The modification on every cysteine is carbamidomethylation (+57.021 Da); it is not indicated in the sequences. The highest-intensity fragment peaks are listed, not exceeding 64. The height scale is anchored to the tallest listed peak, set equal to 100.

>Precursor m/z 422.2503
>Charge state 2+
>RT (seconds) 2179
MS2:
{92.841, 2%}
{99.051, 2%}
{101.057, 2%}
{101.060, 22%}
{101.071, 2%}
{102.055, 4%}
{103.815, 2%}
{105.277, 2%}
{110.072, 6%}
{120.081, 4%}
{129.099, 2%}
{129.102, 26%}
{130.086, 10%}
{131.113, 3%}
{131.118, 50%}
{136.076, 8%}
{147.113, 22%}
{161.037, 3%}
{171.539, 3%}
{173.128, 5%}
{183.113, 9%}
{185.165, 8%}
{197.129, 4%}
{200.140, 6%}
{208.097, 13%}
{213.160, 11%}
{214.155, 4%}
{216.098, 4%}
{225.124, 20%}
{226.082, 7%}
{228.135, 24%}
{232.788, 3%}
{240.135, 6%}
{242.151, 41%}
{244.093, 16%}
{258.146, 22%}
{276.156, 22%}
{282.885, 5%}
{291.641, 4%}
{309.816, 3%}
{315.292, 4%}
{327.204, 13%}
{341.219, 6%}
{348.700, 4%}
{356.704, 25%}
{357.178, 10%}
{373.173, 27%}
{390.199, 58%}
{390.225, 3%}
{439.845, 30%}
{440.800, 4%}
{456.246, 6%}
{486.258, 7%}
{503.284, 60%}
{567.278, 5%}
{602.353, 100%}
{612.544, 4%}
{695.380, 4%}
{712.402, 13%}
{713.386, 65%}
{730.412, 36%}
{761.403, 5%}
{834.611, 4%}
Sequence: IQVLNEK
Confidence: 0.99
Not ruled out: none found
Share of listed intensity explained: 75% | Cleavages seen: 6 of 6 | Neutral mass: 842.486 Da | Residues whose order the peaks leave open: none
Labelled peaks:
immonium Q 101.071
immonium E 102.055
y1-H2O+ 129.102
y1-NH3+ 130.086
y1+ 147.113
VL-CO internal 185.165
QV-CO internal 200.140
VL internal 213.160
a2+ 214.155
NE-CO internal 216.098
b2-NH3+ 225.124
NE-H2O internal 226.082
QV internal 228.135
b2+ 242.151
NE internal 244.093
y2-H2O+ 258.146
y2+ 276.156
VLN internal 327.204
b3+ 341.219
y6-H2O++ 356.704
LNE internal 357.178
y3-NH3+ 373.173
y3+ 390.199
VLNE internal 456.246
y4-NH3+ 486.258
y4+ 503.284
y5+ 602.353
y6-H2O+ 712.402
y6-NH3+ 713.386
y6+ 730.412

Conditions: Protease: trypsin. The instrument used was Orbitrap Fusion Lumos.